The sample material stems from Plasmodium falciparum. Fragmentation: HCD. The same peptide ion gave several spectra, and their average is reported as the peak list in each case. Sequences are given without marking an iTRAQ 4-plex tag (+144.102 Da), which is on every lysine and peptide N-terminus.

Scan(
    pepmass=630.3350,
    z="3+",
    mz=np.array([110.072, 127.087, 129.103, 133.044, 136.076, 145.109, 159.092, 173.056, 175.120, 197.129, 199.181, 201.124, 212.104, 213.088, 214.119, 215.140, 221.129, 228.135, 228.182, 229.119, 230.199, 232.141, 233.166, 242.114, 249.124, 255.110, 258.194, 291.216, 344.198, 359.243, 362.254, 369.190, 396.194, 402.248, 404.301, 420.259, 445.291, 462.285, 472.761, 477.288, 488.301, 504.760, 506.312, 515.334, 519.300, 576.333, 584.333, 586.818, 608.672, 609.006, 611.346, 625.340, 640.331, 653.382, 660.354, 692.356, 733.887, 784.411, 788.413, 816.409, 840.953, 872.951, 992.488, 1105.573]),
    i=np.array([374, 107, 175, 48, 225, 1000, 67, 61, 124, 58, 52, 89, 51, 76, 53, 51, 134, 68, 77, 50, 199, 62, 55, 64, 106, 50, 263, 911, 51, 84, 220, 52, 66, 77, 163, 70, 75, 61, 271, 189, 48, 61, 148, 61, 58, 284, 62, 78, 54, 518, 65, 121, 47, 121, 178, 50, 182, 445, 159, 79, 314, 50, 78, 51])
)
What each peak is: whole tag 145.109, y1 291.216, precursor-CH4SO 3+ 609.006, y12-CH4SO 2+ 784.411, y4-CH4SO 576.333, y7-CH4SO 2+ 472.761, b1 258.194, y2 362.254, a1 230.199, y10-CH4SO 2+ 660.354, y6-CH4SO 788.413, b3 506.312, b4 653.382, b9 2+ 625.340, b2 359.243, y12 2+ 816.409, y3-CH4SO 445.291, internal TFF 396.194, y7 2+ 504.760, b7 2+ 519.300, internal DRP 369.190, y10 2+ 692.356, b3-H2O 488.301, y4 640.331
Putative IDs:
1. ITFFIDRPDMM[+15.9949]AK 0.50
2. ITFFIDRPDM[+15.9949]MAK 0.50
Positional isomers that this scan does not fully resolve.